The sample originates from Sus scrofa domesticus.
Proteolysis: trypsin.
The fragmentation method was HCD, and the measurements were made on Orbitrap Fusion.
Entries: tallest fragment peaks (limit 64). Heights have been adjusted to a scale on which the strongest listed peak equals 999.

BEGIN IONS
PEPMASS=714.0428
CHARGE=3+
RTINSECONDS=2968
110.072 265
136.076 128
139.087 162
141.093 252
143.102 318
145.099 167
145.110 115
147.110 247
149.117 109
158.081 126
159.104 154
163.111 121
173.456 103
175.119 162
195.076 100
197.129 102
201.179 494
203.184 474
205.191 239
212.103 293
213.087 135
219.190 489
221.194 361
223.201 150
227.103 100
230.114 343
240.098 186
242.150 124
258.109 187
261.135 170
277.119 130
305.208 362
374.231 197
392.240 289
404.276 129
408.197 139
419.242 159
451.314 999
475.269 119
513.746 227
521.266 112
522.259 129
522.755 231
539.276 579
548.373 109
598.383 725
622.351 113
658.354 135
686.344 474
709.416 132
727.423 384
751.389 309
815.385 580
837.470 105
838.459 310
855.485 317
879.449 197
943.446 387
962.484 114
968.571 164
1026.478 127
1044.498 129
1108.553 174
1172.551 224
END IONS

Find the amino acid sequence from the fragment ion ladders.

The precursor sits at m/z 714.0428 with charge 3+, so the neutral mass is 2139.107 Da.

The y ions, taken from the C-terminus, build up from water plus a proton (19.018):
y1 451.314: +432.296 = K(+304.21)
y2 598.383: +147.069 = F
y3 727.423: +129.040 = E
y4 855.485: +128.062 = Q
y5 968.571: +113.086 = L/I
Delta (MH+ - last y): 1171.54 = unidentified residues

Beginning at a proton (1.007), read the b ions from the N-terminus:
b1 392.240: +391.233 = S with the terminal +304.21
b2 539.276: +147.036 = M(+15.99)
b3 686.344: +147.068 = F
b4 815.385: +129.041 = E
b5 943.446: +128.061 = Q
b6 1044.498: +101.052 = T
b7 1172.551: +128.053 = Q

So the match is [iTRAQ8plex]-SM[Oxidation]FEQTQIQEFK[iTRAQ8plex], and its mass works out to 2139.113 Da. Caveat: nothing in these steps tells L from I.

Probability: 99%
Assignments: 212.103: int(QT-H2O), 230.114: int(QT), 240.098: int(EQ-H2O), 242.150: int(QI), 258.109: int(EQ), 392.240: b1, 419.242: y4-H2O++, 451.314: y1, 521.266: b2-H2O, 539.276: b2, 598.383: y2, 658.354: a3, 686.344: b3, 709.416: y3-H2O, 727.423: y3, 751.389: b4-CH4SO, 815.385: b4, 837.470: y4-H2O, 838.459: y4-NH3, 855.485: y4, 879.449: b5-CH4SO, 943.446: b5, 968.571: y5, 1026.478: b6-H2O, 1044.498: b6, 1108.553: b7-CH4SO, 1172.551: b7